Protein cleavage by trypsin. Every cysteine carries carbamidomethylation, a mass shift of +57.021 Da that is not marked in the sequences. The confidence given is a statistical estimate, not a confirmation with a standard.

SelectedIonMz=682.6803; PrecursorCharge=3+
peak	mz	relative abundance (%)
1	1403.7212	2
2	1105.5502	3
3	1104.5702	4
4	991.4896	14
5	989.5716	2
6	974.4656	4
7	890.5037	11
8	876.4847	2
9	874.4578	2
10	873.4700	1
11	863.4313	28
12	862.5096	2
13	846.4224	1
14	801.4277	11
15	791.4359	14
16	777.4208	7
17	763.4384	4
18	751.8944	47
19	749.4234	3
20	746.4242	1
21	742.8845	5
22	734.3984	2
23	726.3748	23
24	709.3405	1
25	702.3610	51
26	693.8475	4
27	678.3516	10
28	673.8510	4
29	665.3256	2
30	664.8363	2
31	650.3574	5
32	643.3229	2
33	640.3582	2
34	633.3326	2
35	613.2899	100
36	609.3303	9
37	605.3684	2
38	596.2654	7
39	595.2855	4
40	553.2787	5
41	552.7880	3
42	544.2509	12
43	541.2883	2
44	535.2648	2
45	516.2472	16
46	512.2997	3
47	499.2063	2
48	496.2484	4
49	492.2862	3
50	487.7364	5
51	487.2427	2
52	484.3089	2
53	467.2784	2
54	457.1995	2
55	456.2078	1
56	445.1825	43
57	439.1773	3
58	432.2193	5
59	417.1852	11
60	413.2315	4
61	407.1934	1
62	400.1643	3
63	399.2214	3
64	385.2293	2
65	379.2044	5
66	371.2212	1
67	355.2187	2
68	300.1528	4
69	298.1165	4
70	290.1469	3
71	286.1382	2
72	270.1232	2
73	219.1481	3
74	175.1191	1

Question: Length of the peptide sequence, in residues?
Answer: 17 residues long.

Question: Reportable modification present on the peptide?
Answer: Yes. To report: cyclisation to pyroglutamate on the N-terminus.

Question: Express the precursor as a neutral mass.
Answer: 2045.019 Da, from (m/z − 1.00728) × 3.

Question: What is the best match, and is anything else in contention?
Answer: (-17.03)-QWFVVGELLQHLPPEDR
Certainty: high

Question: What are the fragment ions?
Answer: 175.1191 y1 | 270.1232 a2 | 286.1382 int VGE | 290.1469 y2 | 298.1165 b2 | 300.1528 int GEL | 379.2044 int LQH | 399.2214 int VGEL | 417.1852 a3 | 432.2193 y7(2+) | 439.1773 int PPED | 445.1825 b3 | 487.2427 y8-18(2+) | 487.7364 y8-17(2+) | 492.2862 int LLQH | 496.2484 y8(2+) | 499.2063 y4-17 | 544.2509 b4 | 552.7880 y9(2+) | 595.2855 y5-18 | 596.2654 y5-17 | 609.3303 y10(2+) | 613.2899 y5 | 643.3229 b5 | 673.8510 y11(2+) | 693.8475 y12-17(2+) | 702.3610 y12(2+) | 709.3405 y6-17 | 726.3748 y6 | 742.8845 y13-18(2+) | 751.8944 y13(2+) | 801.4277 y14(2+) | 863.4313 y7 | 974.4656 y8-17 | 991.4896 y8 | 1104.5702 y9 | 1403.7212 y12

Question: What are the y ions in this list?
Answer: y1, y2, y5, y6, y7, y8, y9, y10, y11, y12, y13 and y14.